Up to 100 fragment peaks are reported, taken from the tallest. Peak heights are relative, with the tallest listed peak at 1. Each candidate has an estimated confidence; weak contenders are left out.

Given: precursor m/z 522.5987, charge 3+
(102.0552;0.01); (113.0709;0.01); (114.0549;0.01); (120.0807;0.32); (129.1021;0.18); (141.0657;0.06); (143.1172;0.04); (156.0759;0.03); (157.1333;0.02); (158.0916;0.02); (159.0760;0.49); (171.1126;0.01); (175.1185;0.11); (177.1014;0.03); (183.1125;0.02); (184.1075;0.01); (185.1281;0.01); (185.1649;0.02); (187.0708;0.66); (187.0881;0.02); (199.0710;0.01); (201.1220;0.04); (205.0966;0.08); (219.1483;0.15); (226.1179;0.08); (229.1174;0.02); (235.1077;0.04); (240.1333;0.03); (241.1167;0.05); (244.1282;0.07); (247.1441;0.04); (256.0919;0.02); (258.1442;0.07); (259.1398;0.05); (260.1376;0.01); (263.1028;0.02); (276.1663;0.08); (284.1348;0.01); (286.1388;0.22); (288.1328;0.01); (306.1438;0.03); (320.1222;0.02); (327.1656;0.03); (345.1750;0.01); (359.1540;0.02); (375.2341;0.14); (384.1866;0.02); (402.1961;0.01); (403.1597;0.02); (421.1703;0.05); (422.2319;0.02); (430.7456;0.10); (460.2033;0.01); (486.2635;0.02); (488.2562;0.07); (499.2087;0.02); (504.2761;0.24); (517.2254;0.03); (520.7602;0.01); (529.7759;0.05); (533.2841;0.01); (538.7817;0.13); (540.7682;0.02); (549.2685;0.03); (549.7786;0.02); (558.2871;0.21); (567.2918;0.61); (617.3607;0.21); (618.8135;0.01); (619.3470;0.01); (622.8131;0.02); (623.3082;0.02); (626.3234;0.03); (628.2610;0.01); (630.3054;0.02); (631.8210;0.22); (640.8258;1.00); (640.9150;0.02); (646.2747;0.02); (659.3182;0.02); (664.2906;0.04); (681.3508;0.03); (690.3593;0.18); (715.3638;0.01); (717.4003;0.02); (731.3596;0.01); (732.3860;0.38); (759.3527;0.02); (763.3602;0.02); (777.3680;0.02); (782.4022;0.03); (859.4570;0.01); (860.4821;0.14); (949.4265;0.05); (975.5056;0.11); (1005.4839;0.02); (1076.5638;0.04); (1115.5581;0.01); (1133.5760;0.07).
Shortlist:
1. DAVFGTDKDIEVTR 99%
Calculated monoisotopic mass: 1564.7733 Da
Explained intensity: 85%
Observed mass: 1564.774 Da
Residues the ladder does not order: D1-A2
Fragment ions: 175.1185 (y1) | 276.1663 (y2) | 375.2341 (y3) | 504.2761 (y4) | 617.3607 (y5) | 732.3860 (y6) | 860.4821 (y7) | 430.7456 (y7 2+) | 975.5056 (y8) | 488.2562 (y8 2+) | 1076.5638 (y9) | 538.7817 (y9 2+) | 1133.5760 (y10) | 567.2918 (y10 2+) | 640.8258 (y11 2+) | 690.3593 (y12 2+) | 187.0708 (b2) | 286.1388 (b3) | 949.4265 (b9) | 158.0916 (y1-NH3) | 259.1398 (y2-NH3) | 486.2635 (y4-H2O) | 244.1282 (y4-NH3 2+) | 715.3638 (y6-NH3) | 422.2319 (y7-NH3 2+) | 529.7759 (y9-H2O 2+) | 1115.5581 (y10-H2O) | 558.2871 (y10-H2O 2+) | 631.8210 (y11-H2O 2+) | 681.3508 (y12-H2O 2+) | 159.0760 (a2) | 258.1442 (a3) | 143.1172 (int(AV-CO)) | 171.1126 (int(AV)) | 177.1014 (int(FG-CO)) | 183.1125 (int(VT-H2O)) | 201.1220 (int(VT)) | 205.0966 (int(FG)) | 219.1483 (int(VF-CO)) | 229.1174 (int(DI)) | 247.1441 (int(VF)) | 288.1328 (int(FGT-H2O)) | 306.1438 (int(FGT)) | 327.1656 (int(TDK-H2O)) | 345.1750 (int(TDK)) | 359.1540 (int(DKD)) | 402.1961 (int(GTDK)) | 421.1703 (int(FGTD)) | 460.2033 (int(TDKD)) | 102.0552 (Imm-E) | 120.0807 (Imm-F)

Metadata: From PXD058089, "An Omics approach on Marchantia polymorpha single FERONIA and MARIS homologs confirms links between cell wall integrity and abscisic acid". In terms of species, the sample is from Marchantia polymorpha. Proteins were cut into peptides with trypsin. Recorded with HCD fragmentation (instrument: Q Exactive Plus).